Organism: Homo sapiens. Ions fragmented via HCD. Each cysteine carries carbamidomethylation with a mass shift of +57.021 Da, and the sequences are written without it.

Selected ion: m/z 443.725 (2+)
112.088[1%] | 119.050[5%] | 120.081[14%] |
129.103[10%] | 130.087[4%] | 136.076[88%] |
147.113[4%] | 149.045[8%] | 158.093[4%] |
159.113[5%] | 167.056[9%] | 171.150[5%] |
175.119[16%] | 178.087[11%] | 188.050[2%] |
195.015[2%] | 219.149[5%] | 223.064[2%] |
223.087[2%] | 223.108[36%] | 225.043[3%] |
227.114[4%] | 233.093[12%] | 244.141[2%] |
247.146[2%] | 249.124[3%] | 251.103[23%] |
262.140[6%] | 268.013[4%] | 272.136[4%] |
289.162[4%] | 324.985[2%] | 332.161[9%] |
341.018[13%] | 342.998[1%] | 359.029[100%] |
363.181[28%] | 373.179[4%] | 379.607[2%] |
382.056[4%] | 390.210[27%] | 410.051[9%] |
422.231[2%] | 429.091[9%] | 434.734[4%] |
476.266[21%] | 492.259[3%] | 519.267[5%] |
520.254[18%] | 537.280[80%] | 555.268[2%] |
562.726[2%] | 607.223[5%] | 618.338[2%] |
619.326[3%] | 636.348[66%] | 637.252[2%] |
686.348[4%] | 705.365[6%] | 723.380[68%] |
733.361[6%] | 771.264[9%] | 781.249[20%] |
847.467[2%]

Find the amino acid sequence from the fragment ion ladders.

Precursor m/z 443.725, charge 2+, neutral mass 885.435 Da.

y ladder, read from the C-terminal end, beginning with water plus a proton (19.018):
y1 175.119: +156.101 = R
y2 289.162: +114.043 = N
y3 390.210: +101.048 = T
y4 537.280: +147.070 = F
y5 636.348: +99.068 = V
y6 723.380: +87.032 = S
Remaining mass between the last y ion and MH+: 163.06 = Y

The matched peptide is YSVFTNR, calculated mass 885.434 Da.

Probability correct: 99%
Identified fragments:
136.076: Y immonium
537.280: y4
723.380: y6
636.348: y5
223.108: a2
390.210: y3
251.103: b2
520.254: y4-NH3
175.119: y1
120.081: F immonium
233.093: b2-H2O
332.161: b3-H2O
705.365: y6-H2O
219.149: internal-VF-CO
519.267: y4-H2O
158.093: y1-NH3
272.136: y2-NH3
289.162: y2
619.326: y5-NH3
249.124: internal-FT
618.338: y5-H2O
247.146: internal-VF
112.088: R-NH3 immonium